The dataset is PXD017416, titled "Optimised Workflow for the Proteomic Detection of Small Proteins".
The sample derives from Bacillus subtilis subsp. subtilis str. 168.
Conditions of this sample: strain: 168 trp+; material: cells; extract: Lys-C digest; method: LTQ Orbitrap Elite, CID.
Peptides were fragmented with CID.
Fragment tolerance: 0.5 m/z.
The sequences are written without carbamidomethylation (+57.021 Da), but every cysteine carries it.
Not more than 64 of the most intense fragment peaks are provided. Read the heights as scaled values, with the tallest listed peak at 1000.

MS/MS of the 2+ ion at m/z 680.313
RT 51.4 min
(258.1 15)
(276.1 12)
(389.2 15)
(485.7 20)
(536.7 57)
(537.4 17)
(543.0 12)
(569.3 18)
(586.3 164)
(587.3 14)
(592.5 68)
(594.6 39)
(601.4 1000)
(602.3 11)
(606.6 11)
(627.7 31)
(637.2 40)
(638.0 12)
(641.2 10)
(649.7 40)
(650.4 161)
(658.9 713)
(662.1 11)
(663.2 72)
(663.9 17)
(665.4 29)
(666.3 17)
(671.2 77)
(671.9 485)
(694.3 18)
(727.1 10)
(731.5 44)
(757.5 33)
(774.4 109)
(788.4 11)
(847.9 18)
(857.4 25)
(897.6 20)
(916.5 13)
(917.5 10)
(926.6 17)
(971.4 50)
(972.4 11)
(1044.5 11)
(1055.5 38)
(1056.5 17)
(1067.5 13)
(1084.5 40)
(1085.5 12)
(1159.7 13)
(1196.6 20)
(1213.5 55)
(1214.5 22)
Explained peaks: 536.7 (y(8)^2) | 601.4 (y(9)^2 +E) | 857.4 (b(6)) | 971.4 (b(7) +N) | 1084.5 (b(8) +L) | 1213.5 (b(9) +E) | 1055.5 (y(8)-NH3) | 592.5 (y(9)-H2O^2) | 1196.6 (b(9)-NH3) | 972.4 (b(7) isotope) | 1056.5 (y(8)-NH3 isotope) | 1085.5 (b(8) isotope) | 1214.5 (b(9) isotope)
What it could be:
  (carb)-DERSYYNLEK | 80%
Measured neutral mass: 1358.611 Da